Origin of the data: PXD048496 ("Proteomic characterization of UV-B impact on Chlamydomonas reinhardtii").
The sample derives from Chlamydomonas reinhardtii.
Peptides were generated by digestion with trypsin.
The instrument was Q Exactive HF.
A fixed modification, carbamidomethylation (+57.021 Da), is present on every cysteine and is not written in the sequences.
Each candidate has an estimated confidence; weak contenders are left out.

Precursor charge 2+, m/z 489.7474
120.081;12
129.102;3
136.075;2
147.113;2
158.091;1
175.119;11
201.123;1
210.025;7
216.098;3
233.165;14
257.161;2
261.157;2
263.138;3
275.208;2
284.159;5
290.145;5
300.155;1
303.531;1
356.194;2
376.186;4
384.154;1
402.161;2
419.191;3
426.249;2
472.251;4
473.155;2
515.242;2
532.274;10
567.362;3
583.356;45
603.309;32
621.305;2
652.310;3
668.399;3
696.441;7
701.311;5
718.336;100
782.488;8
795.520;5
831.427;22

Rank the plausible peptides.
FLDALEDR
Confidence: 0.99
Could also be: nothing close

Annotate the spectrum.
- y(1)+, 175.119
- y(2)+, 290.145
- y(3)+, 419.191
- y(4)+, 532.274
- y(5)+, 603.309
- y(6)+, 718.336
- y(7)+, 831.427
- b(2)+, 261.157
- b(3)+, 376.186
- y(1)-NH3+, 158.091
- y(3)-NH3+, 402.161
- y(4)-NH3+, 515.242
- y(6)-NH3+, 701.311
- a(2)+, 233.165
- int LDA, 300.155
- F immonium, 120.081